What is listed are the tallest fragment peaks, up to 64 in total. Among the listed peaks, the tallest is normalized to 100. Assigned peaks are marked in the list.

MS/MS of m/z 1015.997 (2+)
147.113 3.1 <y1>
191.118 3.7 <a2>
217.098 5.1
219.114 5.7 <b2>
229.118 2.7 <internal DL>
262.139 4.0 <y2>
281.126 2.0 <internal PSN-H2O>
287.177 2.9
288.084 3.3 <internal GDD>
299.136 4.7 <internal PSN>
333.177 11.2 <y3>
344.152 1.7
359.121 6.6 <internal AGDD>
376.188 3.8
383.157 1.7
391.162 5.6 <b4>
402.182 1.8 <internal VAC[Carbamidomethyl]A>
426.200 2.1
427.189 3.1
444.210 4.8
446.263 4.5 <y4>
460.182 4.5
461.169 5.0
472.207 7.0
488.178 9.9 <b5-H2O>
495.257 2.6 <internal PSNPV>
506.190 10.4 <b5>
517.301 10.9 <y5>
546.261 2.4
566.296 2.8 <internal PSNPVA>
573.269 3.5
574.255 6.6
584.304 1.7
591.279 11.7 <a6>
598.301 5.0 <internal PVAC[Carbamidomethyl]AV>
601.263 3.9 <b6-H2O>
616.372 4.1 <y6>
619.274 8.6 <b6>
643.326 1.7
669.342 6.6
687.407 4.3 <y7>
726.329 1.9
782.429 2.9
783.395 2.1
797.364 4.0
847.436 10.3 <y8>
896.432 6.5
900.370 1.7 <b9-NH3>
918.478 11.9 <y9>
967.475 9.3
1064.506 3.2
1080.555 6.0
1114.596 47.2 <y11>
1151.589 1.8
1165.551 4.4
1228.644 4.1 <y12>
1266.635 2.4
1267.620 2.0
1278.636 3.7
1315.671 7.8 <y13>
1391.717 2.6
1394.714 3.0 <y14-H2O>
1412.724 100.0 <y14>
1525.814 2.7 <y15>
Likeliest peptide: FAGDDLPSNPVAC[Carbamidomethyl]AVAIADK
Confidence in the match: 0.99
PTMs: carbamidomethylation on C13 | Theoretical neutral mass: 2029.9779 Da | Explained intensity: 73% | Bonds covered: 16 of 19 | Species: Enterobacter cloacae | Precursor neutral mass: 2029.979 Da | Order not shown by the fragments: F1-A2, G3-D4, P10-V11

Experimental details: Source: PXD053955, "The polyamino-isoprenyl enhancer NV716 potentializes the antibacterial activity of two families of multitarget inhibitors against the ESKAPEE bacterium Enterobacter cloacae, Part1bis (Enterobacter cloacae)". Material from Enterobacter cloacae was analysed. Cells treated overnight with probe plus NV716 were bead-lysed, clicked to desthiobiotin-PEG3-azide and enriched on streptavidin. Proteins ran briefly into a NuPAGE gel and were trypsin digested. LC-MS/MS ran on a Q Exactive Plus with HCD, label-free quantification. Experimental condition: strain: ATCC 23355; material: cell lysate; extract: streptavidin enrichment of click-labelled proteins. enzyme=trypsin. The instrument in this experiment was Q Exactive Plus. Fragments with a clear isotope pattern were recalculated as singly charged ions.